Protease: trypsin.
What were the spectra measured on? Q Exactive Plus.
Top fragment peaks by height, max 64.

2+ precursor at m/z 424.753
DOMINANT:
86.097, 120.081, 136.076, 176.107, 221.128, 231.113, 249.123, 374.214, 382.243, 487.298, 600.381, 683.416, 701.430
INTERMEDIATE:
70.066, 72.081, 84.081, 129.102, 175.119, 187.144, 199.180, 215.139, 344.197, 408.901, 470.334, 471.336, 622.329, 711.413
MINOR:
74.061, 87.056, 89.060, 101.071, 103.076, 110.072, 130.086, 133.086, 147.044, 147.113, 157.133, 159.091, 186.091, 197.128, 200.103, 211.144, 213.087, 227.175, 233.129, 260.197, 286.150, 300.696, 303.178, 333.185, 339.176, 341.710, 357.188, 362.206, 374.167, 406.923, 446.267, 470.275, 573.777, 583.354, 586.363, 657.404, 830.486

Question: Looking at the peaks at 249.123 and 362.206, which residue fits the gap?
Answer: The distance between the peaks is 113.083, which fits the residue mass of leucine or isoleucine (L/I), 113.084.

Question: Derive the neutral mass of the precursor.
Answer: 847.491 Da, calculated as (m/z − 1.00728) × 2.

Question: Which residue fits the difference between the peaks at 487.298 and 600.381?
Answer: Measured gap 113.083 versus residue mass 113.084: a match to leucine or isoleucine (L/I).

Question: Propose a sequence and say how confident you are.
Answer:
1) FTLIAQR | 99%

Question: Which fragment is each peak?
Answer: {"600.38": "y5", "120.08": "imm(F)", "86.10": "imm(L/I)", "487.30": "y4", "374.21": "y3", "221.13": "a2", "701.43": "y6", "683.42": "y6-H2O", "249.12": "b2", "231.11": "b2-H2O", "344.20": "b3-H2O", "175.12": "y1", "199.18": "LI-CO internal", "187.14": "TL-CO internal", "215.14": "TL internal", "357.19": "y3-NH3", "227.18": "LI internal", "303.18": "y2", "583.35": "y5-NH3", "286.15": "y2-NH3", "200.10": "AQ internal", "74.06": "imm(T)", "470.28": "y4-NH3", "300.70": "y5++", "101.07": "imm(Q)", "197.13": "TL-H2O internal", "362.21": "b3"}